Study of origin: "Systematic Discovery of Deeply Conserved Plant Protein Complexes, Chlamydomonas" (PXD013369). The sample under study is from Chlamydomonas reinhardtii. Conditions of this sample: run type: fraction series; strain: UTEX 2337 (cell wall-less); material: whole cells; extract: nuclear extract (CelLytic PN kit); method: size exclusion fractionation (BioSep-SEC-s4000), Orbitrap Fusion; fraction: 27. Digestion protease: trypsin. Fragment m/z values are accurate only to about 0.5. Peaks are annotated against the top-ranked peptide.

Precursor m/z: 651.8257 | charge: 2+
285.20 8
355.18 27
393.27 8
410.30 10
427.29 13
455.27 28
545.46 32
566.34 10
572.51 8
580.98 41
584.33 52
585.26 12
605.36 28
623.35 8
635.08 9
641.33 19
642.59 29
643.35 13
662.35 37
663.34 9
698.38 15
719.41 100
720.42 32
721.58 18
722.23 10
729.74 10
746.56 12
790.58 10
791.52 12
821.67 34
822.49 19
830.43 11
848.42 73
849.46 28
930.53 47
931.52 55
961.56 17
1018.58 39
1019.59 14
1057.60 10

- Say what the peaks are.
  * 719.41 = y7
* 848.42 = y8
* 584.33 = b7
* 580.98 = y12²⁺
* 1018.58 = y10
* 662.35 = y6
* 720.42 = y7+i
* 545.46 = y11²⁺
* 605.36 = y5
* 849.46 = y8+i
* 455.27 = b6
* 641.33 = b8
* 961.56 = y9
* 698.38 = b9
* 1019.59 = y10+i
* 427.29 = a6
* 585.26 = b7+i
* 830.43 = y8-H2O
* 566.34 = b7-H2O
* 1057.60 = b12
* 663.34 = y6+i
* 285.20 = b4
* 393.27 = y3
* 623.35 = b8-H2O

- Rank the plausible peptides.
  #1 AAAAGLEGGPDFAR (confidence 0.99)

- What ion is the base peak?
  m/z 719.41 is y7: the last 7 residues (GGPDFAR), charge 1+.

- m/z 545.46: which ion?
  The peak at m/z 545.46 belongs to y11²⁺, i.e. the last 11 residues (AGLEGGPDFAR), charge 2+.

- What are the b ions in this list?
  b4, b6, b7, b8, b9 and b12.